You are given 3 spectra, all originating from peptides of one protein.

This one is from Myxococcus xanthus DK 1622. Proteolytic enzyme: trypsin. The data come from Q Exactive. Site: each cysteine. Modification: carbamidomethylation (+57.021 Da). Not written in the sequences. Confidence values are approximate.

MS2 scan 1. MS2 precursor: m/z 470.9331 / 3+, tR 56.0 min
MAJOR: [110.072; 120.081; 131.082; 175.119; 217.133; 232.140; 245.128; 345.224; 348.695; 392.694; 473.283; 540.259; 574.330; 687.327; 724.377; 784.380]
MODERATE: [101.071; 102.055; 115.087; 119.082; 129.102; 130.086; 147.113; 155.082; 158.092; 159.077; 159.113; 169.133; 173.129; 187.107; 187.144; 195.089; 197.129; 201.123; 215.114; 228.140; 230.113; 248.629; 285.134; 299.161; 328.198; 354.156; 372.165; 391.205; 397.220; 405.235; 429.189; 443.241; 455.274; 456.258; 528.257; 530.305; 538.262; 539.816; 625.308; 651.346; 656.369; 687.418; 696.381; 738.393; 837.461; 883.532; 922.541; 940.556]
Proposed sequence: VSFHGPVLTQLGR 99%
Annotation: imm Q = 101.071 | imm H = 110.072 | imm F = 120.081 | int(GP) = 155.082 | y1-17 = 158.092 | a2 = 159.113 | int(PV-28) = 169.133 | y1 = 175.119 | b2 = 187.107 | int(HG) = 195.089 | int(PV) = 197.129 | y2-17 = 215.114 | int(TQ) = 230.113 | y2 = 232.140 | int(FH) = 285.134 | y3-17 = 328.198 | y3 = 345.224 | int(SFH-18) = 354.156 | int(SFH) = 372.165 | int(SFHG) = 429.189 | y4-18 = 455.274 | y4-17 = 456.258 | y4 = 473.283 | b5 = 528.257 | y10-18^2+ = 530.305 | y5 = 574.330 | b6 = 625.308 | y6 = 687.418 | a7 = 696.381 | b7 = 724.377 | b8 = 837.461 | y8 = 883.532 | y9-18 = 922.541 | y9 = 940.556

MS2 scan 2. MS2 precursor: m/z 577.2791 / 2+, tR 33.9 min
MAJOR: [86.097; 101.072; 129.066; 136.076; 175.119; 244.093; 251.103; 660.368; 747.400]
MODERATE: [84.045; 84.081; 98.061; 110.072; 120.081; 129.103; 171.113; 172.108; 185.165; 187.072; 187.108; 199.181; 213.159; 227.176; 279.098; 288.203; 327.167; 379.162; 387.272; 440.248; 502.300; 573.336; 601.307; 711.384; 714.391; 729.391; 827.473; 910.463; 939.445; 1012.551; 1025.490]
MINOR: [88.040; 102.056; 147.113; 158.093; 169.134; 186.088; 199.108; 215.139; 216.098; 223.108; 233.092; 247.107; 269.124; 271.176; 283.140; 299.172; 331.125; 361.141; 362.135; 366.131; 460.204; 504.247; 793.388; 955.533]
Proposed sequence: GADYSSADVLR 99%
Annotation: imm L/I = 86.097 | imm D = 88.040 | a2 = 101.072 | b2 = 129.066 | imm Y = 136.076 | y1-17 = 158.093 | y1 = 175.119 | int(VL-28) = 185.165 | int(AD) = 187.072 | int(VL) = 213.159 | a3 = 216.098 | int(YS-28) = 223.108 | int(YS-18) = 233.092 | b3 = 244.093 | int(YS) = 251.103 | y2-17 = 271.176 | int(DY) = 279.098 | y2 = 288.203 | int(DYS) = 366.131 | y3 = 387.272 | y4 = 502.300 | y9-18^2+ = 504.247 | y5 = 573.336 | y6 = 660.368 | y7-18 = 729.391 | y7 = 747.400 | y8 = 910.463 | y9 = 1025.490

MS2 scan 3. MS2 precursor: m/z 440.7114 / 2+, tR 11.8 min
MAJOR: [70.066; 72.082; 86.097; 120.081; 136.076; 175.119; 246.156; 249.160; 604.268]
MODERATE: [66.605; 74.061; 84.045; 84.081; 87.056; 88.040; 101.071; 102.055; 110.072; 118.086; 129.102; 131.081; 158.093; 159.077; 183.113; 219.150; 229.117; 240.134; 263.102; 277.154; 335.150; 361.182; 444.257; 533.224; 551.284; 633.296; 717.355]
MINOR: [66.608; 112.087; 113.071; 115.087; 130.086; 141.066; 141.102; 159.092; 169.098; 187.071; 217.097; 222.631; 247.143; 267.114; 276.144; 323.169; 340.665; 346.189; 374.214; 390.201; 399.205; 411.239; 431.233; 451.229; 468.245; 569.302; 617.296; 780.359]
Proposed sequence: YLAGDDAR 99%
Annotation: imm L/I = 86.097 | imm D = 88.040 | imm R-17 = 112.087 | imm Y = 136.076 | y1-17 = 158.093 | y1 = 175.119 | y2 = 246.156 | a2 = 249.160 | b2 = 277.154 | y3 = 361.182 | y6 = 604.268 | y7 = 717.355

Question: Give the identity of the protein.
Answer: LD-carboxypeptidase family protein (MXAN_1910, Q1DB19).

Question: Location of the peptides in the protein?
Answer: YLAGDDAR (58-65), VSFHGPVLTQLGR (127-139), GADYSSADVLR (244-254).

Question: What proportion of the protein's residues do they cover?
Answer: The protein has 303 residues and they cover 32 of them (11%).